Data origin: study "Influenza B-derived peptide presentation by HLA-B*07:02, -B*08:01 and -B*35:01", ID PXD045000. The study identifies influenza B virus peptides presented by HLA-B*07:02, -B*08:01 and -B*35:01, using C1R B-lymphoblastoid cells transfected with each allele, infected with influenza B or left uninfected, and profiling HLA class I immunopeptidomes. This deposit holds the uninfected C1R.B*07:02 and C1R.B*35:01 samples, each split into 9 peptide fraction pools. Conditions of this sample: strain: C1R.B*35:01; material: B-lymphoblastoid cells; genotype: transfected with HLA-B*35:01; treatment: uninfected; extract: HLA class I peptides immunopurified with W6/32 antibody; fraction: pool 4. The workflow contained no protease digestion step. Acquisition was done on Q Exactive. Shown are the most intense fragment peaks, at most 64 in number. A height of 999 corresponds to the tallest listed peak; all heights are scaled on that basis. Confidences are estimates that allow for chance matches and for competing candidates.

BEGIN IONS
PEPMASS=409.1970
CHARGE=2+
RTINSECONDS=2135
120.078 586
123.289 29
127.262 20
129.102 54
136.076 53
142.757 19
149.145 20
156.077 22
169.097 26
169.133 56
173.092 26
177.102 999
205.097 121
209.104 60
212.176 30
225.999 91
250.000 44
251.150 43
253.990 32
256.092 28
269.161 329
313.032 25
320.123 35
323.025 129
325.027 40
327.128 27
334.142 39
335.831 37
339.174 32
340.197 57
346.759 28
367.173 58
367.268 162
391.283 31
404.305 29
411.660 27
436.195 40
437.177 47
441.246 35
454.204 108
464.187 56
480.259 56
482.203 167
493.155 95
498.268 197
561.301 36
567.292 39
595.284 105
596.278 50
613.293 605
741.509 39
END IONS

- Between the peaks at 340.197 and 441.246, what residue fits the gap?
  Gap: 101.049 | Match: threonine (T) | Residue mass: 101.048

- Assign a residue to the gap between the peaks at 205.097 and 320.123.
  The spacing comes out at 115.026. That corresponds to aspartate (D), residue mass 115.027.

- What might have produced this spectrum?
  GFDGTAHL (prob. 0.99)

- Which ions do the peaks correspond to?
  - y2, 269.161
- y3, 340.197
- y4, 441.246
- y5, 498.268
- y6, 613.293
- b2, 205.097
- b3, 320.123
- y2-H2O, 251.150
- y5-H2O, 480.259
- y6-H2O, 595.284
- a2, 177.102
- TA internal, 173.092
- AH internal, 209.104
- GTAH internal, 367.173